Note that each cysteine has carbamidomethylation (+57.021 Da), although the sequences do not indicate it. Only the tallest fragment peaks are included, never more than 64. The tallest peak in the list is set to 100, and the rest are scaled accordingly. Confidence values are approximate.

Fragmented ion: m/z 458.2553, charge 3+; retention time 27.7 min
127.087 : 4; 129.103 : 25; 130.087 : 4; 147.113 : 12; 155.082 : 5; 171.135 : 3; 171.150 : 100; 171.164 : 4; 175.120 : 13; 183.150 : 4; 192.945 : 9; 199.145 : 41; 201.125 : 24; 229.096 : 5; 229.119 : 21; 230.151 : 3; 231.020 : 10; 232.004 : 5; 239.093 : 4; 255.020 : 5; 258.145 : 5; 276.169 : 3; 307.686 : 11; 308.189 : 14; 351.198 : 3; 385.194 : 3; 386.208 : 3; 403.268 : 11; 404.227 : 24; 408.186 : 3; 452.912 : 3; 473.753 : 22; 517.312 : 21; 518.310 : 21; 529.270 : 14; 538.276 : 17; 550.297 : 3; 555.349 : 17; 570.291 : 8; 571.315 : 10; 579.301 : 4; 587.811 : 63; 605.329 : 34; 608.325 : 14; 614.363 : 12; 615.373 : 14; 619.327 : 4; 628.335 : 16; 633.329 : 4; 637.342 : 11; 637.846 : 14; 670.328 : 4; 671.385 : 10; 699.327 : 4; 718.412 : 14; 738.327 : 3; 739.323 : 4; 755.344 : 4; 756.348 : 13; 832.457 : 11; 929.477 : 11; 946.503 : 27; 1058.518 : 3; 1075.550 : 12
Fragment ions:
129.103 → y1-H2O
130.087 → y1-NH3
147.113 → y1
171.150 → a2
199.145 → b2
201.125 → internal LS
229.096 → internal NN
229.119 → internal VE
258.145 → y2-NH3
351.198 → y6-NH3^2
403.268 → y3
473.753 → y8^2
529.270 → y9-H2O^2
538.276 → y9^2
579.301 → y10-NH3^2
587.811 → y10^2
605.329 → y5
628.335 → y11-H2O^2
637.342 → y11^2
637.846 → y11^2+i
718.412 → y6
832.457 → y7
929.477 → y8-NH3
946.503 → y8
1058.518 → y9-NH3
1075.550 → y9
Possible sequences:
1. VVVENNLSDKQK: 99%
Molecular formula: C58H101N17O21 | Monoisotopic mass: 1371.7358 Da | Backbone bonds with an ion: 9 of 11 | Order not shown by the fragments: S8-D9, K10-Q11

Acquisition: Organism: Homo sapiens. Fragment ions were generated by HCD.